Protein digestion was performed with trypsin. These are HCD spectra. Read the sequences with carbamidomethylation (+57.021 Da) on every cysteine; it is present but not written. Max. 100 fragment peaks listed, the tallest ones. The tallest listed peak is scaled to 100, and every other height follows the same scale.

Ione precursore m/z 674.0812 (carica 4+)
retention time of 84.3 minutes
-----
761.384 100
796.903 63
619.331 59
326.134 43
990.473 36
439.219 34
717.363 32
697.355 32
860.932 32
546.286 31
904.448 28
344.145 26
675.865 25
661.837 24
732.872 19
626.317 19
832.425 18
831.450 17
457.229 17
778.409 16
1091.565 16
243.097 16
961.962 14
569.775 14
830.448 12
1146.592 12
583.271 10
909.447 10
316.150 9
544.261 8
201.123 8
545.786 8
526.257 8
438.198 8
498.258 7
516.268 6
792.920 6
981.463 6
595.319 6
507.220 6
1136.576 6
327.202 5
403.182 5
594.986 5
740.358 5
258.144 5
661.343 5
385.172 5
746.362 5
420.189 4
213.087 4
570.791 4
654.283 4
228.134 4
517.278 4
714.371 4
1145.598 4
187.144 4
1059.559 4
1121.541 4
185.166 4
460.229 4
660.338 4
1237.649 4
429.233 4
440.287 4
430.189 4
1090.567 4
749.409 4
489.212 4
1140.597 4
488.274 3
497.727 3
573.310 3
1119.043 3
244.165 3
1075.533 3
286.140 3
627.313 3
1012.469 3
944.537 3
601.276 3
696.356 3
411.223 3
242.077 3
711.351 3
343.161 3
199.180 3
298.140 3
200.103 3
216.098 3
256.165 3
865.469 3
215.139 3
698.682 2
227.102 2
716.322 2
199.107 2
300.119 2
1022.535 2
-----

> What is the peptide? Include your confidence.
* (ac)-AETLSGLGDSGAAGAAALSSASSETGTRR (0.99)

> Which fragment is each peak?
187.144 [int TL-CO], 200.103 [int GAA], 201.123 [int LS], 215.139 [int TL], 216.098 [int SGA], 228.134 [int GLG], 243.097 [b2], 256.165 [int AAL], 258.144 [int LSG], 286.140 [int LGD], 316.150 [a3], 326.134 [b3-H2O], 327.202 [int AAAL], 343.161 [int GLGD], 344.145 [b3], 429.233 [a4], 439.219 [b4-H2O], 457.229 [b4], 516.268 [a5], 526.257 [y10++], 544.261 [b5], 569.775 [y11++], 573.310 [y5-NH3], 583.271 [b6-H2O], 626.317 [y12++], 661.837 [y13++], 696.356 [b7-H2O], 697.355 [y14++], 714.371 [b7], 732.872 [y15++], 746.362 [y25+++], 761.384 [y16++], 796.903 [y17++], 832.425 [y18++], 860.932 [y19++], 904.448 [y20++], 961.962 [y21++], 981.463 [y22-H2O++], 990.473 [y22++], 1075.533 [y24++], 1119.043 [y25++]

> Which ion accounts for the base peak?
m/z 761.384 is identified as y16++, representing the last 16 residues (GAAALSSASSETGTRR), charge 2+.